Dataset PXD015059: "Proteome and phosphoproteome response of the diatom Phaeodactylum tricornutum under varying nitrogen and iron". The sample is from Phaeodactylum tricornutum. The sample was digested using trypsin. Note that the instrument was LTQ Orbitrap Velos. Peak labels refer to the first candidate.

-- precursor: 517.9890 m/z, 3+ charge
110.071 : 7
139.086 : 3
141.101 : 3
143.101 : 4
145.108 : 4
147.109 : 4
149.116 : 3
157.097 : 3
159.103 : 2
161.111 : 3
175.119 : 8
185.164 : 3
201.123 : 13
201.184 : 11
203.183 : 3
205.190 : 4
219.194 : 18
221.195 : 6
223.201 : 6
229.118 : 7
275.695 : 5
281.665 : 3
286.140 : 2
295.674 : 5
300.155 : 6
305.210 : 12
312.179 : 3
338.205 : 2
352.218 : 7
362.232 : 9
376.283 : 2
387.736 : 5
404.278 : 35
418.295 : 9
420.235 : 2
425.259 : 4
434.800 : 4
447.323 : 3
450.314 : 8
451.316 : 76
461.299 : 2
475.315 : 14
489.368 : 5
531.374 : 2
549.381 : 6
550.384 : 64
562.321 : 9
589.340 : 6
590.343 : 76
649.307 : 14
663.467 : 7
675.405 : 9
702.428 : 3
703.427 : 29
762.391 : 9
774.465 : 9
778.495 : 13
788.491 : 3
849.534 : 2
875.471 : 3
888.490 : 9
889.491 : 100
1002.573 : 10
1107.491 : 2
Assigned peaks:
201.123	int(ID-CO)
229.118	int(ID)
275.695	y2(2+)
300.155	int(DLA)
305.210	tag ion
362.232	b1
447.323	a2
451.316	y1
475.315	b2
550.384	y2
590.343	b3
663.467	y3
703.427	b4
774.465	b5
778.495	y4
849.534	y5
889.491	b6
1002.573	b7
Shortlist:
1. [iTRAQ8plex]-GIDLADIVK[iTRAQ8plex] (high, 99%)
PTMs: an iTRAQ 8-plex tag on the N-terminus and an iTRAQ 8-plex tag on K9
Elemental formula: C56[13C]14H122N16[15N]2O20
Calculated monoisotopic mass: 1550.9493 Da
Backbone bonds with an ion: 8 of 8
Protein: PHD-type domain-containing protein (PHATRDRAFT_43759, B7FTD3)
Position in protein: 230-238
Protein's organism: Phaeodactylum tricornutum
Neutral mass: 1550.945 Da
Residues whose order the peaks leave open: none